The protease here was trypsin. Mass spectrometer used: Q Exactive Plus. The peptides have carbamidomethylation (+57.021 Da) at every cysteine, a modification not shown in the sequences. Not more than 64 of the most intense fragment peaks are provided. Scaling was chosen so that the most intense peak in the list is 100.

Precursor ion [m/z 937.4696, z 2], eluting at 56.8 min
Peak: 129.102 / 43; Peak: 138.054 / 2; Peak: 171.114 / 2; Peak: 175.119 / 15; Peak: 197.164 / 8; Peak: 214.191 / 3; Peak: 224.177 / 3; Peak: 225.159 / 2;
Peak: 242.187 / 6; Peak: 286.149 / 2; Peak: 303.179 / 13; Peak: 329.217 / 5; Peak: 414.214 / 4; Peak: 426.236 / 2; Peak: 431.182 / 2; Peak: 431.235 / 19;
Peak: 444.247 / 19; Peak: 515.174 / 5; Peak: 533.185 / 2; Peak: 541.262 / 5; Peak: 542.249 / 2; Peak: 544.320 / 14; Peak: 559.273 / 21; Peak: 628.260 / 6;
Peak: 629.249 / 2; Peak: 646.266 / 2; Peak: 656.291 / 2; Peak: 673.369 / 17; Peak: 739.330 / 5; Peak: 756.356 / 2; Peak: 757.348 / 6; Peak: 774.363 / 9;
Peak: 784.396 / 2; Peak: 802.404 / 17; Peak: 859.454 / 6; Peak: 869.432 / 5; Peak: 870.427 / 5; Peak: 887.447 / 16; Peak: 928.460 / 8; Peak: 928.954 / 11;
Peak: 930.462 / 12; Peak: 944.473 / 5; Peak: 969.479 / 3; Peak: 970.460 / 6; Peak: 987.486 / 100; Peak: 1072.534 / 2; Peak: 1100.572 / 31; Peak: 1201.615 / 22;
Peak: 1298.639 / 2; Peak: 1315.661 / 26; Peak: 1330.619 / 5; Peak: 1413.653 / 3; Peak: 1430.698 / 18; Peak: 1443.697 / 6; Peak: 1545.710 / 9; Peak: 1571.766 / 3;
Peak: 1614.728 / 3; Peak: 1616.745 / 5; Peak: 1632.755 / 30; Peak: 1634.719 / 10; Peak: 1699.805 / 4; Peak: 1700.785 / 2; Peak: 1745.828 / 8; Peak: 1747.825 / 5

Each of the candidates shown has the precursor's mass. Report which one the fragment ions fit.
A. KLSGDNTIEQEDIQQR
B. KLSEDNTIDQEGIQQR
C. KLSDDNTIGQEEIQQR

C - KLSDDNTIGQEEIQQR. How many b and y ions does each candidate match? 13 for A, 13 for B and 27 for C.

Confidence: 99%
Interpreted peaks:
y(1) +R: 175.119
y(2) +Q: 303.179
y(3) +Q: 431.235
y(4) +I: 544.320
y(5) +E: 673.369
y(6) +E: 802.404
y(7) +Q: 930.462
y(8) +G: 987.486
y(9) +I: 1100.572
y(10) +T: 1201.615
y(11) +N: 1315.661
y(12) +D: 1430.698
y(13) +D: 1545.710
y(14) +S: 1632.755
y(15) +L: 1745.828
b(2) +KL: 242.187
b(3) +S: 329.217
b(4) +D: 444.247
b(5) +D: 559.273
b(7) +NT: 774.363
b(8) +I: 887.447
b(9) +G: 944.473
b(10) +Q: 1072.534
b(12) +EE: 1330.619
b(13) +I: 1443.697
b(14) +Q: 1571.766
b(15) +Q: 1699.805
y(2)-NH3: 286.149
y(3)-NH3: 414.214
y(6)-H2O: 784.396
y(8)-H2O: 969.479
y(8)-NH3: 970.460
y(11)-NH3: 1298.639
y(12)-NH3: 1413.653
y(14)-H2O: 1614.728
b(2)-H2O: 224.177
b(2)-NH3: 225.159
b(4)-H2O: 426.236
b(5)-H2O: 541.262
b(5)-NH3: 542.249
b(6)-NH3: 656.291
b(7)-H2O: 756.356
b(7)-NH3: 757.348
b(8)-H2O: 869.432
b(8)-NH3: 870.427
a(2): 214.191
a(8): 859.454
prec-H2O++: 928.460
prec-NH3++: 928.954
int IG: 171.114